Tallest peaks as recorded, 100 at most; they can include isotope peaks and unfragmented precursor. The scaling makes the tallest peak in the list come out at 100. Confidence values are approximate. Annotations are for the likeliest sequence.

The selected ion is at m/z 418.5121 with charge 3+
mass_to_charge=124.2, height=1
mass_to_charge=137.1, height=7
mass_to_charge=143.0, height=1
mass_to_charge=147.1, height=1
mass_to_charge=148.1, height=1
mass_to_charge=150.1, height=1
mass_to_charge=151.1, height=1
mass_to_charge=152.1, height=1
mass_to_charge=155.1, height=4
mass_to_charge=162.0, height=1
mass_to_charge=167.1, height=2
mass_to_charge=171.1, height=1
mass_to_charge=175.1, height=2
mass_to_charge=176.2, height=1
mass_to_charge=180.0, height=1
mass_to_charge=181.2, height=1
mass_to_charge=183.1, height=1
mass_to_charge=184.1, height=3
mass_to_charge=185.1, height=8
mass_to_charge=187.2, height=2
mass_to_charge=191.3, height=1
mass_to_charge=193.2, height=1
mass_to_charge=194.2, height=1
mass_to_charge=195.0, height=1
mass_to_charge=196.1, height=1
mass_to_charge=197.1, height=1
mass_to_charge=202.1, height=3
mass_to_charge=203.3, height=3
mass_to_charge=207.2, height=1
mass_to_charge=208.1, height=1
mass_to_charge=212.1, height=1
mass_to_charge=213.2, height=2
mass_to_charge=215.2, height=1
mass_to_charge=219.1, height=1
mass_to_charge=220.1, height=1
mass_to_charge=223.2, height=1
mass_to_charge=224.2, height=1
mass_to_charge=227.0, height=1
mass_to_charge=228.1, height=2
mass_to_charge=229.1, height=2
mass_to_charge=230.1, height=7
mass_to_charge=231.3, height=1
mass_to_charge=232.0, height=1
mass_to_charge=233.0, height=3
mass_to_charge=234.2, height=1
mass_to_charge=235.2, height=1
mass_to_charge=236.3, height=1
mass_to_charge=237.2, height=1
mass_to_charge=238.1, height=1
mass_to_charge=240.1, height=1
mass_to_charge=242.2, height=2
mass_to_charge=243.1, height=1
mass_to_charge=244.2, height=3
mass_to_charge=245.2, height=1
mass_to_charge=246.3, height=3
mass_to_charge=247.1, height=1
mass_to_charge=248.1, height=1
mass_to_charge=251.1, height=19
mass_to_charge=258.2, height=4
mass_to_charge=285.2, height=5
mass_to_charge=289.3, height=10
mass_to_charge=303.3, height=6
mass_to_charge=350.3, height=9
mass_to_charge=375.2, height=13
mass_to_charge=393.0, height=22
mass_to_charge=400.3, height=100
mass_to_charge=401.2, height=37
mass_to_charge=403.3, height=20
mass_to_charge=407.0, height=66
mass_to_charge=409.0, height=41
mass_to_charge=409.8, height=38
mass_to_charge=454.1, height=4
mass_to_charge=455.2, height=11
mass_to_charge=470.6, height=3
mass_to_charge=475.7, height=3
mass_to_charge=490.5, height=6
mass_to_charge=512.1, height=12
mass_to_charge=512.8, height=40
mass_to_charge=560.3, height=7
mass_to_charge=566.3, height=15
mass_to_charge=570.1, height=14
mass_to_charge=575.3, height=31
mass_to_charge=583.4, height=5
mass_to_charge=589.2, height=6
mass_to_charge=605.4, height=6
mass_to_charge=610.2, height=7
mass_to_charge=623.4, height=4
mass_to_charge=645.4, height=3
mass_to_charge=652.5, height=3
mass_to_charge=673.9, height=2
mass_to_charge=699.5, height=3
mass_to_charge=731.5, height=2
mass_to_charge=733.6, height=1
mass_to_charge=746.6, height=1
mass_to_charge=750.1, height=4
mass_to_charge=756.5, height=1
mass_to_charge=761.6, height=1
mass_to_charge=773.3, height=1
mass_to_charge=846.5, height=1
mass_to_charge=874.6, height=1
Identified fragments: 155.1 y1 | 652.5 y6 | 375.2 y7^2 | 455.2 y8^2 | 512.8 y9^2 | 570.1 y10^2 | 230.1 b2 | 202.1 a2
Peptide call: NDDC[Carbamidomethyl]PC[Carbamidomethyl]GSGK[Label:13C(6)15N(2)]K[Label:13C(6)15N(2)] (confidence 90%)
Chemical formula: C34[13C]12H76N12[15N]4O20S2 | Precursor mass error: -0.2 ppm | Share of listed intensity explained: 14% | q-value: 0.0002 | Protein match: Protein translocase subunit SecA 1 (secA1, A6QF62) | Measured neutral mass: 1252.514 Da

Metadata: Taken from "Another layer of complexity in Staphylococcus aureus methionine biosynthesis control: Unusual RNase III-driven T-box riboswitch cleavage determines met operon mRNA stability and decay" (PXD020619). The sample under study is from Staphylococcus aureus subsp. aureus str. Newman. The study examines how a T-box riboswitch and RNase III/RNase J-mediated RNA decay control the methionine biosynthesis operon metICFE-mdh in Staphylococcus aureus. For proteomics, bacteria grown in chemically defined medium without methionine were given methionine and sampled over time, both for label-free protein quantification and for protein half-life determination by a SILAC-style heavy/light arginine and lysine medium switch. Sample conditions: strain: Newman; material: cells; medium: chemically defined medium without methionine; treatment: methionine addition after methionine deprivation; dose: 10 mM methionine. Proteins were proteolysed with trypsin. Fragment masses are of low resolution, good to about 0.5 m/z.